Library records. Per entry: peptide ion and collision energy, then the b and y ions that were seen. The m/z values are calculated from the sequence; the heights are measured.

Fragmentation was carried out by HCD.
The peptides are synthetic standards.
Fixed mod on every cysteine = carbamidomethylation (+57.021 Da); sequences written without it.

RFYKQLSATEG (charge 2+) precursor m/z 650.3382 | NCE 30
m/z 205.082 intensidad 38 "y2"
m/z 304.177 intensidad 16 "b2"
m/z 306.130 intensidad 84 "y3"
m/z 362.200 intensidad 15 "b5++"
m/z 377.167 intensidad 17 "y4"
m/z 418.742 intensidad 19 "b6++"
m/z 462.259 intensidad 24 "b7++"
m/z 464.199 intensidad 19 "y5"
m/z 467.240 intensidad 62 "b3"
m/z 497.777 intensidad 59 "b8++"
m/z 548.301 intensidad 63 "b9++"
m/z 577.283 intensidad 15 "y6"
m/z 595.335 intensidad 85 "b4"
m/z 612.822 intensidad 100 "b10++"
m/z 723.394 intensidad 73 "b5"
m/z 836.478 intensidad 100 "b6"
m/z 923.510 intensidad 57 "b7"
m/z 994.547 intensidad 97 "b8"
m/z 1095.595 intensidad 27 "b9"

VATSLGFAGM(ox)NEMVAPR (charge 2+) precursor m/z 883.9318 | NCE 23
m/z 175.119 intensidad 6 "y1"
m/z 272.172 intensidad 68 "y2"
m/z 343.209 intensidad 100 "y3"
m/z 442.277 intensidad 11 "y4"
m/z 472.277 intensidad 25 "b5"
m/z 529.298 intensidad 12 "b6"
m/z 573.318 intensidad 22 "y5"
m/z 676.366 intensidad 9 "b7"
m/z 704.839 intensidad 12 "y13++"
m/z 747.404 intensidad 12 "b8"
m/z 798.879 intensidad 20 "y15++"
m/z 816.403 intensidad 10 "y7"
m/z 963.439 intensidad 12 "y8"
m/z 1020.460 intensidad 74 "y9"
m/z 1065.503 intensidad 7 "b11"
m/z 1091.497 intensidad 61 "y10"
m/z 1238.566 intensidad 36 "y11"
m/z 1295.587 intensidad 96 "y12"
m/z 1424.655 intensidad 28 "b14"
m/z 1495.692 intensidad 19 "b15"

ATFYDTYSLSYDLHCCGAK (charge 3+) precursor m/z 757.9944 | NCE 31
m/z 147.113 intensidad 24 "y1"
m/z 173.092 intensidad 29 "b2"
m/z 275.171 intensidad 6 "y3"
m/z 320.160 intensidad 7 "b3"
m/z 435.202 intensidad 15 "y4"
m/z 562.237 intensidad 24 "y9++"
m/z 595.233 intensidad 50 "y5"
m/z 605.753 intensidad 32 "y10++"
m/z 662.295 intensidad 23 "y11++"
m/z 705.811 intensidad 58 "y12++"
m/z 732.292 intensidad 51 "y6"
m/z 787.342 intensidad 40 "y13++"
m/z 837.866 intensidad 46 "y14++"
m/z 845.376 intensidad 45 "y7"
m/z 895.380 intensidad 52 "y15++"
m/z 960.403 intensidad 58 "y8"
m/z 976.911 intensidad 44 "y16++"
m/z 1050.446 intensidad 17 "y17++"
m/z 1123.466 intensidad 46 "y9"
m/z 1210.498 intensidad 100 "y10"
m/z 1323.582 intensidad 33 "y11"
m/z 1410.614 intensidad 40 "y12"

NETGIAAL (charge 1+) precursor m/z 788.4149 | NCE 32
m/z 132.102 intensidad 5 "y1"
m/z 203.139 intensidad 10 "y2"
m/z 244.093 intensidad 100 "b2"
m/z 274.176 intensidad 12 "y3"
m/z 345.140 intensidad 34 "b3"
m/z 387.260 intensidad 4 "y4"
m/z 402.162 intensidad 93 "b4"
m/z 444.282 intensidad 2 "y5"
m/z 515.246 intensidad 37 "b5"
m/z 545.329 intensidad 6 "y6"
m/z 586.283 intensidad 29 "b6"
m/z 657.320 intensidad 17 "b7"

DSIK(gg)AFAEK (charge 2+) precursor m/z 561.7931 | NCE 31
m/z 147.113 intensidad 37 "y1"
m/z 203.066 intensidad 17 "b2"
m/z 276.155 intensidad 20 "y2"
m/z 316.150 intensidad 4 "b3"
m/z 347.193 intensidad 37 "y3"
m/z 404.222 intensidad 14 "y6++"
m/z 460.764 intensidad 50 "y7++"
m/z 494.261 intensidad 40 "y4"
m/z 504.280 intensidad 24 "y8++"
m/z 558.288 intensidad 9 "b4"
m/z 565.298 intensidad 98 "y5"
m/z 629.325 intensidad 5 "b5"
m/z 776.394 intensidad 5 "b6"
m/z 807.436 intensidad 100 "y6"
m/z 847.431 intensidad 3 "b7"
m/z 920.520 intensidad 19 "y7"
m/z 976.473 intensidad 3 "b8"
m/z 1007.552 intensidad 2 "y8"

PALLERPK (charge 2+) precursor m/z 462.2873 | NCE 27
m/z 169.097 intensidad 97 "b2"
m/z 244.166 intensidad 7 "y2"
m/z 282.181 intensidad 43 "b3"
m/z 321.700 intensidad 1 "y5++"
m/z 340.708 intensidad 2 "b6++"
m/z 378.242 intensidad 13 "y6++"
m/z 395.265 intensidad 7 "b4"
m/z 400.267 intensidad 11 "y3"
m/z 413.761 intensidad 12 "y7++"
m/z 524.308 intensidad 3 "b5"
m/z 529.309 intensidad 41 "y4"
m/z 642.393 intensidad 69 "y5"
m/z 680.409 intensidad 7 "b6"
m/z 755.477 intensidad 100 "y6"
m/z 826.515 intensidad 58 "y7"

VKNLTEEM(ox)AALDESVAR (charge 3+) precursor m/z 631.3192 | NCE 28
m/z 175.119 intensidad 6 "y1"
m/z 228.171 intensidad 8 "b2"
m/z 246.156 intensidad 8 "y2"
m/z 342.214 intensidad 1 "b3"
m/z 345.224 intensidad 8 "y3"
m/z 395.209 intensidad 4 "y7++"
m/z 407.719 intensidad 4 "b7++"
m/z 432.257 intensidad 30 "y4"
m/z 455.298 intensidad 6 "b4"
m/z 481.237 intensidad 14 "b8++"
m/z 516.755 intensidad 10 "b9++"
m/z 539.763 intensidad 2 "y10++"
m/z 552.274 intensidad 9 "b10++"
m/z 556.345 intensidad 5 "b5"
m/z 561.299 intensidad 33 "y5"
m/z 666.329 intensidad 1 "b12++"
m/z 676.326 intensidad 99 "y6"
m/z 685.388 intensidad 6 "b6"
m/z 789.410 intensidad 100 "y7"
m/z 814.430 intensidad 8 "b7"
m/z 860.447 intensidad 35 "y8"
m/z 896.941 intensidad 2 "y16++"
m/z 931.484 intensidad 21 "y9"
m/z 961.466 intensidad 6 "b8"
m/z 1032.503 intensidad 12 "b9"
m/z 1103.540 intensidad 17 "b10"